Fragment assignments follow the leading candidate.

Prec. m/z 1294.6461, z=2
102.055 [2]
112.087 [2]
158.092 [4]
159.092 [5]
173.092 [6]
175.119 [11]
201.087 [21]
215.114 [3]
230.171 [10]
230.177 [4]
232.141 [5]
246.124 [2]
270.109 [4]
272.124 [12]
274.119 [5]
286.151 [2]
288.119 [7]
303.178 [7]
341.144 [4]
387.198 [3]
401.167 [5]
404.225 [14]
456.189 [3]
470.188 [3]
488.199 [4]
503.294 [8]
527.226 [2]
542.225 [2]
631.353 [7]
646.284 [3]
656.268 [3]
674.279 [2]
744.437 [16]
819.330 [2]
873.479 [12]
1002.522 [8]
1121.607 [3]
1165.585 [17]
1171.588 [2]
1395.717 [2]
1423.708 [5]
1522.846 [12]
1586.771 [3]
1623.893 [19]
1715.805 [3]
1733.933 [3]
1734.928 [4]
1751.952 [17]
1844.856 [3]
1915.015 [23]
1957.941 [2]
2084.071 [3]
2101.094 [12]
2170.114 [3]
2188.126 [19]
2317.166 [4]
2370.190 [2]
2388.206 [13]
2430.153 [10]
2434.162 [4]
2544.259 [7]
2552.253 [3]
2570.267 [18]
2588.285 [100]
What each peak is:
175.119 → y1
232.141 → y2
303.178 → y3
404.225 → y4
503.294 → y5
631.353 → y6
744.437 → y7
873.479 → y8
1002.522 → y9
1165.585 → y10
1522.846 → y11
1623.893 → y12
1751.952 → y13
1915.015 → y14
2101.094 → y15
2188.126 → y16
2317.166 → y17
2388.206 → y18
201.087 → b2
272.124 → b3
401.167 → b4
488.199 → b5
674.279 → b6
1423.708 → b10
1586.771 → b11
1715.805 → b12
1844.856 → b13
1957.941 → b14
158.092 → y1-17
215.114 → y2-17
286.151 → y3-17
387.198 → y4-17
1733.933 → y13-18
1734.928 → y13-17
2084.071 → y15-17
2170.114 → y16-18
2370.190 → y18-18
470.188 → b5-18
656.268 → b6-18
819.330 → b7-18
173.092 → a2
646.284 → a6
1395.717 → a10
2588.285 → p
246.124 → SW-28 internal
270.109 → AES-18 internal
274.119 → SW internal
288.119 → AES internal
102.055 → imm E
112.087 → imm R-17
159.092 → imm W
230.171 → whole tag
Assignment: AEAESWYQTK[TMT6plex]YEELQVTAGR (99%)
Chemical formula: C112[13C]4H175N28[15N]O38
Error: +0.7 ppm
Share of listed intensity explained: 88%
Measured neutral mass: 2587.278 Da
Order taken from the database: A1-E2

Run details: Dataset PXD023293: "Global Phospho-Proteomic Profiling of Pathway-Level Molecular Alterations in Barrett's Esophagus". Taxonomy: Homo sapiens. Recorded for this sample: material: esophageal biopsy; multiplexed: Barrett's esophagus, paired adjacent normal and non-Barrett's control biopsies. The digestion used trypsin. Acquisition instrument: Q Exactive HF-X. Peaks come from MaxQuant's processed lists, in which most multiply charged fragments are given as 1+.